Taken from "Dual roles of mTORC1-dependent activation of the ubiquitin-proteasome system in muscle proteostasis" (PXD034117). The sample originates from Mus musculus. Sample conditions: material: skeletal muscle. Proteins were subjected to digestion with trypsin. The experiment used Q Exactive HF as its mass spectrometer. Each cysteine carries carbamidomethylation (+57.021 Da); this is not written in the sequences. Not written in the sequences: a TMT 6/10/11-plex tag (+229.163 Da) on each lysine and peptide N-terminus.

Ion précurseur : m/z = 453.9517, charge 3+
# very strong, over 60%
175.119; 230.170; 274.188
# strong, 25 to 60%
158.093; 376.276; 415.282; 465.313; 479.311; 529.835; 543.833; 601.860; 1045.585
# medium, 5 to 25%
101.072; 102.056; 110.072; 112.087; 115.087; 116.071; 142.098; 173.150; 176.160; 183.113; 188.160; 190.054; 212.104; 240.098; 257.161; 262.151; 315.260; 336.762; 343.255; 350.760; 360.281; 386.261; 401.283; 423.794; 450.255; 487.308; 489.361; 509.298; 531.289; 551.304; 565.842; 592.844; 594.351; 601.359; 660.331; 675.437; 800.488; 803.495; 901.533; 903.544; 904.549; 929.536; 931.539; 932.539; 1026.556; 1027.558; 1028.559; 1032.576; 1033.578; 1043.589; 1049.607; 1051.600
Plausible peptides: {"LKEQEVR": 0.99}
Modifications: only the fixed ones
Precursor mass error: +3.3 ppm
Explained intensity: 50%
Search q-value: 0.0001
Organism: Mus musculus
Fragment matches:
- y2, 274.188
- y1, 175.119
- cleaved tag, 230.170
- b4²⁺, 479.311
- b3²⁺, 415.282
- b5²⁺, 543.833
- y1-NH3, 158.093
- y4, 531.289
- b2²⁺, 350.760
- imm R-NH3, 112.087
- y2-NH3, 257.161
- b1, 343.255
- imm E, 102.056
- a1, 315.260
- y5, 660.331
- imm Q, 101.072
- y6²⁺, 509.298